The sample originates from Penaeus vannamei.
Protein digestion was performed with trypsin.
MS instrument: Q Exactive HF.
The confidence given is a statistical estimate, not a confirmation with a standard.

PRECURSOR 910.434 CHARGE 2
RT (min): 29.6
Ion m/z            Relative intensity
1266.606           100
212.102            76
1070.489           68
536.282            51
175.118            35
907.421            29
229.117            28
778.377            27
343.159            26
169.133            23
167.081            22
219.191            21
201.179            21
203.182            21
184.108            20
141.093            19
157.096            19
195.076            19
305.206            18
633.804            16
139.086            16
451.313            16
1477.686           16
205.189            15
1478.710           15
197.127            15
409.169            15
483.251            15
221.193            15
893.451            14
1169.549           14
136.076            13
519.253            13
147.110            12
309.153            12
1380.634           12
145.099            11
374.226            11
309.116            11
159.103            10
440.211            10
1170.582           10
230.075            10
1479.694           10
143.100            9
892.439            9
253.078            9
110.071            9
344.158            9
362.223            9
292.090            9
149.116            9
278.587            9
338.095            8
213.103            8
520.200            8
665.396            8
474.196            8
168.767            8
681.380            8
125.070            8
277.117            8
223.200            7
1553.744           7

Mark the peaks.
175.118 y1 | 536.282 y4 | 778.377 y6 | 907.421 y7 | 1070.489 y8 | 1169.549 y9 | 1266.606 y10 | 633.804 y10 2+ | 1380.634 y11 | 1477.686 y12 | 229.117 b2 | 343.159 b3 | 440.211 b4 | 519.253 y4-NH3 | 169.133 internal PV-CO | 184.108 internal NP-CO | 197.127 internal PV | 212.102 internal NP | 230.075 internal DN | 309.153 internal PNP | 136.076 Imm-Y | 213.103 internal NP M+1

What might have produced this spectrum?
1. IDNPNPVYENQPYTR - confident

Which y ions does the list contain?
y1, y4, y6, y7, y8, y9, y10, y11 and y12.

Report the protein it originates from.
Calcium-activated chloride channel regulator-1-like protein (A0A7U3TPT3), residues 114 to 128 (shared; other genes: 1).

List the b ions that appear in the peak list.
b2, b3 and b4.